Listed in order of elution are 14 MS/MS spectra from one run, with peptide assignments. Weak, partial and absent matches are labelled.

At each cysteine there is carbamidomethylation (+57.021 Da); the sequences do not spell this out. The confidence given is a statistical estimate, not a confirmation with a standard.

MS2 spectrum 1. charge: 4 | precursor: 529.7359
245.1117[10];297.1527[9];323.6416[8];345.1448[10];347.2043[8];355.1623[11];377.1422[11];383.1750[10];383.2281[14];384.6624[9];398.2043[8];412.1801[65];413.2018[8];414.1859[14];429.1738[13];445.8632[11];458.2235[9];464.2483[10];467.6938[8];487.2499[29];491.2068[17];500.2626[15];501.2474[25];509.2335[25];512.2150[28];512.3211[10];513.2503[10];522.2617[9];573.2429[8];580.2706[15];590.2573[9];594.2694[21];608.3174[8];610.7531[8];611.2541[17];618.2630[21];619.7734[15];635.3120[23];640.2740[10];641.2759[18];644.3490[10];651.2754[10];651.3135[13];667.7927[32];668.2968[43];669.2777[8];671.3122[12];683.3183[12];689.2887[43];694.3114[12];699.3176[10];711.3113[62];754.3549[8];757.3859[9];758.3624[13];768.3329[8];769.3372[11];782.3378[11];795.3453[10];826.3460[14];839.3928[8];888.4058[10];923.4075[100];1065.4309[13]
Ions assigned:
ion	m/z
y5	618.26
y6	689.29
y6(2+)	345.14
y7	826.35
y8	923.41
y12(2+)	667.79
b4	383.18
b5	512.22
b6	640.27
b7	711.31
b8	782.34
y11-NH3(2+)	610.75
y13-H2O(2+)	694.31
b16-H2O(2+)	769.34
a7	683.32
a8	754.35
int(APQ)	297.15
int(PEQ)	355.16
int(GPEQ)	412.18
int(PGPEQ)	509.23
int(PGPEQA)	580.27
y12(2+) iso1	668.30
Shortlist:
* MPGPEQAAPQADPHAGHHMH [good]
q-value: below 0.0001
Protein match: Copper resistance protein B (CCNA_01016, A0A0H3C699)
Residues: 54-73
Observed mass: 2114.914 Da

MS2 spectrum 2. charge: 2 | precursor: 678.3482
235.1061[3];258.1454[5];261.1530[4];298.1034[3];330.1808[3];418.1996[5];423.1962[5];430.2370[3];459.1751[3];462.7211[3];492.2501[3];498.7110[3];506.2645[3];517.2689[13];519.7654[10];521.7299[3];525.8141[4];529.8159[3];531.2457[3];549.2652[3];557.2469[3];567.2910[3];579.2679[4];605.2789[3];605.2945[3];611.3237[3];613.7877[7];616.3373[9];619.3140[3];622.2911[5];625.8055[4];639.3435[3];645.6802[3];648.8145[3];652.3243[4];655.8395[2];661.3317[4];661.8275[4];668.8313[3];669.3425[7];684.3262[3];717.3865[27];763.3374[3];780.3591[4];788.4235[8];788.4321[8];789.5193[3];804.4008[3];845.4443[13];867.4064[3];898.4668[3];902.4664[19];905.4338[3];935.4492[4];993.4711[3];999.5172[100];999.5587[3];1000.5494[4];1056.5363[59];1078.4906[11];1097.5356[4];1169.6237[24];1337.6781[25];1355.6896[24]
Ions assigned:
ion	m/z
y3	418.20
y4	517.27
y5	616.34
y6	717.39
y7	788.42
y8	845.44
y9	902.47
y10	999.52
y11	1056.54
y12	1169.62
y11-H2O(2+)	519.77
p-H2O(2+)	669.34
p	1355.69
Shortlist:
* ADIGPGGATVVNQ[+0.9840]R [fair]
* ADIGPGGATVVN[+0.9840]QR [speculative]
Protein match: Xaa-pro dipeptidyl-peptidase (CCNA_02237, A0A0H3CBJ5)
Residues: 236-249
Observed mass: 1354.682 Da

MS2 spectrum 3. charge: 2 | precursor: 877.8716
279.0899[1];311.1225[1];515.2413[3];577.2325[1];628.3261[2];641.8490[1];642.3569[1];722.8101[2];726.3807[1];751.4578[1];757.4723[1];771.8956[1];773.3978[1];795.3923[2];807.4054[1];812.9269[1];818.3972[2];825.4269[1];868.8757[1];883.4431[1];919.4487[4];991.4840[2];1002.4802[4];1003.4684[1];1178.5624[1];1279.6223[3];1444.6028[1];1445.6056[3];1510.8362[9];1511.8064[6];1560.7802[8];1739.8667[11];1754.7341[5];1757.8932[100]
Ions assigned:
ion	m/z
y2	311.12
b7	825.43
b13	1444.60
b13(2+)	722.81
b7-H2O	807.41
p-H2O(2+)	868.88
p	1754.73
Shortlist:
* LMHTLQTACDTGDYE [tentative]
Observed mass: 1753.729 Da

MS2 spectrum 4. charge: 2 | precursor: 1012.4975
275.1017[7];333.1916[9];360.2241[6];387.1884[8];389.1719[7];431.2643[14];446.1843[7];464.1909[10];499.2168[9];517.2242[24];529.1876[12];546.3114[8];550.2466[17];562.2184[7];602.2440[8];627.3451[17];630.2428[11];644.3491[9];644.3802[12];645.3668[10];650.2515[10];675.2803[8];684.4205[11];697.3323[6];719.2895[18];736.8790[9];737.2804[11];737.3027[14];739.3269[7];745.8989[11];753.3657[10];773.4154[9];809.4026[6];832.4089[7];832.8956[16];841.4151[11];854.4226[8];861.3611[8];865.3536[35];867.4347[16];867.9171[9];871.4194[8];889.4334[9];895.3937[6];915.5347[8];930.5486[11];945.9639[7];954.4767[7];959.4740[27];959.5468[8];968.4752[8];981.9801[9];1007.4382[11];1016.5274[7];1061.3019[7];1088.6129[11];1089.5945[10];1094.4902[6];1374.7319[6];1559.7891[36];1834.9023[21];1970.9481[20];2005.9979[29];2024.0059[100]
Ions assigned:
ion	m/z
y5	464.19
y7	650.25
y8	737.30
y9	865.35
y11	1007.44
y18(2+)	832.90
y19(2+)	889.43
b3	360.22
b4	431.26
b6	644.38
b9	930.55
b11	1088.61
b13(2+)	644.35
b14	1374.73
b17(2+)	809.40
y4-H2O	389.17
y5-H2O	446.18
y6-H2O	517.22
y8-H2O	719.29
b6-NH3	627.35
b15-NH3(2+)	736.88
b20-NH3(2+)	959.47
p	2024.01
Shortlist:
* FVIANVKASSAAQSDAGDTTA [firm]
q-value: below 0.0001
Protein match: Large ribosomal subunit protein bL25 (rplY, B8GZU9)
Residues: 177-197
Observed mass: 2022.980 Da

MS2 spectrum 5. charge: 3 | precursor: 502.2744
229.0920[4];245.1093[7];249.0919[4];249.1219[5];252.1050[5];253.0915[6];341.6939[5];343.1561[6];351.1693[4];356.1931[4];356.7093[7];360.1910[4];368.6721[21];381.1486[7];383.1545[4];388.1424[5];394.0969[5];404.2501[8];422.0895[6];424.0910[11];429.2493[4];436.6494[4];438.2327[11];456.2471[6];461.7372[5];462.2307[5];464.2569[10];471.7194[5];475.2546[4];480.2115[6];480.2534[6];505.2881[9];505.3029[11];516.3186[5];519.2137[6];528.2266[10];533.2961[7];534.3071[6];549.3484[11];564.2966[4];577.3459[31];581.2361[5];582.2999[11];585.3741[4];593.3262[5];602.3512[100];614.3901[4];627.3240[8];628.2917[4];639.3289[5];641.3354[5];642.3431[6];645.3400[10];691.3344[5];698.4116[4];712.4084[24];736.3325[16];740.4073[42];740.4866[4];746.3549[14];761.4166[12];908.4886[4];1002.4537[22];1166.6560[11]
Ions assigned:
ion	m/z
y4	404.25
y5	505.30
y6	602.35
b5	464.26
b6	577.35
b7	740.41
a6	549.35
int(PTGSL)	456.25
Shortlist:
* VIHGGLYYPTGSLK [good]
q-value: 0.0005
Protein match: Aminobutyraldehyde dehydrogenase (CCNA_03278, A0A0H3CB81)
Residues: 51-64
Observed mass: 1503.801 Da

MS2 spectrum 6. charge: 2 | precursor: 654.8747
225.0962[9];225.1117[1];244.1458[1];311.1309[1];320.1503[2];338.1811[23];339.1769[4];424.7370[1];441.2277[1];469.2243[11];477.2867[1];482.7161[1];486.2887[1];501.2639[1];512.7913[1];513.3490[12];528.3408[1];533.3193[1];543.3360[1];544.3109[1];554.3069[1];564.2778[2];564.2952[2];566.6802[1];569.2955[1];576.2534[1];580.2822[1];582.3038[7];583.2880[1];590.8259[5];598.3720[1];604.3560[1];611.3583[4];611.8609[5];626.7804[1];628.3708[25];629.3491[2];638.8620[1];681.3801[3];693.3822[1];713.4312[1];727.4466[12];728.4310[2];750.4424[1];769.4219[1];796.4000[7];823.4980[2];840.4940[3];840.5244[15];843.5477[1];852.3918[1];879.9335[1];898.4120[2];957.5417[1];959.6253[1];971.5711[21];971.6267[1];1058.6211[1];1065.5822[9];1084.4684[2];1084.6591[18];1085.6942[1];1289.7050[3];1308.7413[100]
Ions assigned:
ion	m/z
y4	513.35
y5	628.37
y6	727.45
y7	840.52
y8	971.57
y8(2+)	486.29
y9	1084.66
y10(2+)	611.36
b2	225.10
b3	338.18
b4	469.22
b5	582.30
b6	681.38
b7	796.40
b9	1065.58
y7-NH3	823.50
y8-H2O(2+)	477.29
b5-H2O	564.30
a4	441.23
a5	554.31
p	1308.74
y10(2+) iso1	611.86
Shortlist:
* SHLMLVDLRPK [firm]
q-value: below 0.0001
Protein match: Serine hydroxymethyltransferase (glyA, Q9A8J6)
Residues: 322-332
Observed mass: 1307.735 Da

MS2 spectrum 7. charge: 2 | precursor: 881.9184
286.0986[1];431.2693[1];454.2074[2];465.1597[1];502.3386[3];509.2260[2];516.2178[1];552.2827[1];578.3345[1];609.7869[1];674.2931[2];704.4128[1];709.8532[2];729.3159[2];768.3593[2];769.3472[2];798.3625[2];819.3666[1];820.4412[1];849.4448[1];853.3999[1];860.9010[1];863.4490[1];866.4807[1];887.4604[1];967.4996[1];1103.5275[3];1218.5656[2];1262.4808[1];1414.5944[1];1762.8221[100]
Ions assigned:
ion	m/z
y4	502.34
y9	1103.53
y9(2+)	552.28
y10	1218.57
y10(2+)	609.79
y12(2+)	709.85
y15(2+)	853.40
b14-H2O(2+)	729.32
p	1762.82
Shortlist:
* GATDSIDHFDSDLTIR [fair]
Observed mass: 1761.822 Da

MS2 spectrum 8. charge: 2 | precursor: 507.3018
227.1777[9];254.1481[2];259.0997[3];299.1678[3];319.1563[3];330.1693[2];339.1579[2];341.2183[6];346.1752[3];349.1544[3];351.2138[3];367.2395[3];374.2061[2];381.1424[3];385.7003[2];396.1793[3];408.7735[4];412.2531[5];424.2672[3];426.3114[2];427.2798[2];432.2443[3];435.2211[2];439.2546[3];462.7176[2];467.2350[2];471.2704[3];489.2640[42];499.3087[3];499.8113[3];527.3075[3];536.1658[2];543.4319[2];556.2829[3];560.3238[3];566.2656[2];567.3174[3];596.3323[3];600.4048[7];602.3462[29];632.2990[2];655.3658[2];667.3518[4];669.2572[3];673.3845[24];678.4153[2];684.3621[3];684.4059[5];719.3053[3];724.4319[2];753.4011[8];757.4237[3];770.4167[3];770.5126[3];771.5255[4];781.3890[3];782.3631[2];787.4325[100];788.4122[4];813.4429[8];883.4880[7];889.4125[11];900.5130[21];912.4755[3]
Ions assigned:
ion	m/z
y3	319.16
y4	432.24
y5	489.26
y6	602.35
y7	673.38
y8	787.43
y9	900.51
b2	227.18
b3	341.22
b4	412.25
y7-H2O	655.37
y8-NH3(2+)	385.70
y9-NH3	883.49
b7-NH3	678.42
int(LNA)	299.17
Shortlist:
* LLNALGLGDK [firm]
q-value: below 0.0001
Protein match: ABC transporter ATP-binding protein (CCNA_00188, A0A0H3C4N4)
Residues: 126-135
Observed mass: 1012.589 Da

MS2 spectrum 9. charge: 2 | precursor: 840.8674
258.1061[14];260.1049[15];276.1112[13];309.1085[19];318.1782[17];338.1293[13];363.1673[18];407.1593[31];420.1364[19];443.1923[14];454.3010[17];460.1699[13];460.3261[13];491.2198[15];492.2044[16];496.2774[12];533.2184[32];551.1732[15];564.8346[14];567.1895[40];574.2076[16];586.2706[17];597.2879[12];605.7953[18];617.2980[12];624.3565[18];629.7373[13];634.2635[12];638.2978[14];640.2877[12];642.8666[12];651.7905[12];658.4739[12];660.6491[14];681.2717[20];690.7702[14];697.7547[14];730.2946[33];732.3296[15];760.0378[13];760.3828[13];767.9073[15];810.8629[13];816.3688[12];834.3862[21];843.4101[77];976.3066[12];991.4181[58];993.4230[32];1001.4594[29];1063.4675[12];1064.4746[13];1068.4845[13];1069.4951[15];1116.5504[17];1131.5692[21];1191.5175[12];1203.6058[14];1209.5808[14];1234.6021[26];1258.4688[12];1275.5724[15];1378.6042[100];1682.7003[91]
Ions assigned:
ion	m/z
y3	407.16
y4	567.19
y8	991.42
b4	491.22
b9	1001.46
y2-H2O	258.11
Shortlist:
* FVDEQAPDVLCMQE [fair]
Observed mass: 1679.720 Da

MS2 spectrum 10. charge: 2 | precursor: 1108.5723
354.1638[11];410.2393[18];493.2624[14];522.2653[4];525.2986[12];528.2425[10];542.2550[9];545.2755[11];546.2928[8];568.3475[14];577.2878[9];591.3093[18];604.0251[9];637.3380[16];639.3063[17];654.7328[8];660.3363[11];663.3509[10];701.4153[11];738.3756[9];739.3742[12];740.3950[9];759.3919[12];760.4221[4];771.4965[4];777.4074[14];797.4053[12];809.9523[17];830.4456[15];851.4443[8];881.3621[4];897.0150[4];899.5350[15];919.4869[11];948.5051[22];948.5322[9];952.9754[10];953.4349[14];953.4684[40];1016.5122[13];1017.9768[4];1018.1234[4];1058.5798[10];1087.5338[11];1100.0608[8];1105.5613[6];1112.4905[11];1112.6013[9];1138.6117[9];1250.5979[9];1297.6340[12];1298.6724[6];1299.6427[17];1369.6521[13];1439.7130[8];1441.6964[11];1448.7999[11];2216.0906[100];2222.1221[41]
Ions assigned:
ion	m/z
y5	542.26
y6	639.31
y7	738.38
y9	948.51
y12	1297.63
y14	1439.71
b6	591.31
b8	777.41
b10	919.49
b12	1105.56
b7-H2O	660.34
b8-H2O	759.39
b9-H2O	830.45
b12-H2O	1087.53
b13-H2O	1250.60
p-NH3(2+)	1100.06
Shortlist:
* LTAAYASVAAGEYPIVPHGVTE [good]
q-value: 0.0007
Protein match: Multimodular transpeptidase-transglycosylase PBP 1A (pbp1A, A0A0H3C701)
Residues: 618-639
Observed mass: 2215.130 Da

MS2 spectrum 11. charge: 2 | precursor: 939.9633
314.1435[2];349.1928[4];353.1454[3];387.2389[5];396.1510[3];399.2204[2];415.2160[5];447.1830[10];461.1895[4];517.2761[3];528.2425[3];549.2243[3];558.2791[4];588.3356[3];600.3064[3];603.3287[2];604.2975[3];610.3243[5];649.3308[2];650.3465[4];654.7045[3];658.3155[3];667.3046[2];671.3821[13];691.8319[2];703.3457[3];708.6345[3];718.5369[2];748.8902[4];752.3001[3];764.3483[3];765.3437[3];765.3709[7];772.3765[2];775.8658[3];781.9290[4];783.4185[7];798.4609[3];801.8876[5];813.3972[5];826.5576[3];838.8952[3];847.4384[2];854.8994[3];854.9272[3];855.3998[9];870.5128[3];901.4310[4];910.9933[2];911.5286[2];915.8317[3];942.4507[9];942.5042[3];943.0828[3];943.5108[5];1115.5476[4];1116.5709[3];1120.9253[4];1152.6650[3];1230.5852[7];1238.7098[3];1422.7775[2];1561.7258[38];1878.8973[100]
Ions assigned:
ion	m/z
y6	671.38
y10	1115.55
y10(2+)	558.28
y11	1230.59
y14	1561.73
y15(2+)	854.90
b6	649.33
p	1878.90
int(PFSD)	447.18
Shortlist:
* LGFPFSDPM[+15.9949]AEGPTIQR [fair]
Observed mass: 1877.912 Da

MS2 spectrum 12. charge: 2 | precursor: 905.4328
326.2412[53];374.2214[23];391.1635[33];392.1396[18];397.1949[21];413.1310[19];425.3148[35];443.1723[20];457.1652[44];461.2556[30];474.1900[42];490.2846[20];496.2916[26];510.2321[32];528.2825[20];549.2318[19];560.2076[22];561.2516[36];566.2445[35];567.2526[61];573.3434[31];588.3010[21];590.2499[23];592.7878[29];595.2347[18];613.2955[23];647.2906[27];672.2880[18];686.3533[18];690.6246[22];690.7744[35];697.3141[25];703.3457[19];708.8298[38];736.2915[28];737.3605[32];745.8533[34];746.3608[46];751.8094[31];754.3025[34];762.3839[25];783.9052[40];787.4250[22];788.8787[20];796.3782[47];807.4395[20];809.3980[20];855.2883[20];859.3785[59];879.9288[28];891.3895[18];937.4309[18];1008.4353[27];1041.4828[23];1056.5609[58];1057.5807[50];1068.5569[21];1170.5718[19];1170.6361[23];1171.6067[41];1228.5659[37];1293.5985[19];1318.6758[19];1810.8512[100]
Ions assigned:
ion	m/z
y5	573.34
y7	787.43
y10	1056.56
y11	1171.61
y12	1318.68
y14(2+)	783.91
b3	391.16
b6	754.30
b4-H2O	474.19
b6-H2O	736.29
Shortlist:
* DQFTFN[+0.9840]PATDVISPTR [good]
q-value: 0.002
Protein match: OAR protein (CCNA_00974, A0A0H3C6X0)
Residues: 380-395
Observed mass: 1808.851 Da

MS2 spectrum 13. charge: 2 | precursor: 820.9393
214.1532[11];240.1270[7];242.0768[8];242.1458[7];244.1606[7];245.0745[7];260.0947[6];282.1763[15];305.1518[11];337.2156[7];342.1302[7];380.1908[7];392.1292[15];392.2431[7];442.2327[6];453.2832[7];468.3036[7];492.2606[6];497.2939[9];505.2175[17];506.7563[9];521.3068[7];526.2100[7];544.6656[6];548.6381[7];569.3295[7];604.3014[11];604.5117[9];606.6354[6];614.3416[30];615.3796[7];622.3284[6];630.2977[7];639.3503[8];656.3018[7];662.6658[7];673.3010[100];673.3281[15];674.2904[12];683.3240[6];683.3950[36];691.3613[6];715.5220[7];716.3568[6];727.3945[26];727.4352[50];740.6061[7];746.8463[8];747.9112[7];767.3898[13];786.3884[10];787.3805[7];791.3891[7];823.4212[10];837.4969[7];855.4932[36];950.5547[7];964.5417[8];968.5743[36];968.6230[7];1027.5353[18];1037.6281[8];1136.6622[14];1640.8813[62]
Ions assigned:
ion	m/z
y3	392.13
y4	505.22
y6	673.30
y7	786.39
y9	1027.54
b6	614.34
b7	727.44
b8	855.49
b9	968.57
b11	1136.66
b9-H2O	950.55
p	1640.88
Shortlist:
* LKDGSLIQLPAIDEE [good]
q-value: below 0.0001
Protein match: Cell division protein FtsQ (ftsQ, B8H082)
Residues: 239-253
Observed mass: 1639.864 Da

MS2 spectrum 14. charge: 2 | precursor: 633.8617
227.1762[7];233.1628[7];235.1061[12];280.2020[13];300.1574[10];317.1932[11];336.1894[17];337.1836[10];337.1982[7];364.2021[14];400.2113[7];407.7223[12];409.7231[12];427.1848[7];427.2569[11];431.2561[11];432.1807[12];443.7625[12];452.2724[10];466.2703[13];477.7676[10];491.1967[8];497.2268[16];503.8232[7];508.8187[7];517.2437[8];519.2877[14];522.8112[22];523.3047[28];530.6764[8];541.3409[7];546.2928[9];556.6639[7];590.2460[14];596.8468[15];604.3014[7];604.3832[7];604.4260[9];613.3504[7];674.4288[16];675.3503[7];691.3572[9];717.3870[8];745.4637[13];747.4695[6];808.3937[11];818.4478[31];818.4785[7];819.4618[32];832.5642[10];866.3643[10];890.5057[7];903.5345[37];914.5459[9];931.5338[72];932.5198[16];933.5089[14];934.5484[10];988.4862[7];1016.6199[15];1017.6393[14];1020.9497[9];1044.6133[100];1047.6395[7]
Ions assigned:
ion	m/z
y3	336.19
b8	818.45
b8(2+)	409.72
b9	931.53
b9(2+)	466.27
b10	1044.61
b10(2+)	522.81
a9	903.53
a10	1016.62
int(PRPPLL)	674.43
Shortlist:
* ADAPRPPLLLFG [speculative]
Observed mass: 1265.709 Da

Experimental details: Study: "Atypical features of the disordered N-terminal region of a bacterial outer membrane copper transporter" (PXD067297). Organism of origin: Caulobacter vibrioides NA1000. Caulobacter vibrioides strains with mutated or truncated PcoB (outer membrane copper transporter) and PcoA were compared by proteomics of periplasmic/outer membrane fractions. The study asks how the PcoB N-terminal domain affects PcoA and PcoB abundance and stability. Experimental condition: strain: NA1000; medium: PYE. Proteolysis: trypsin. Spectra from timsTOF Pro.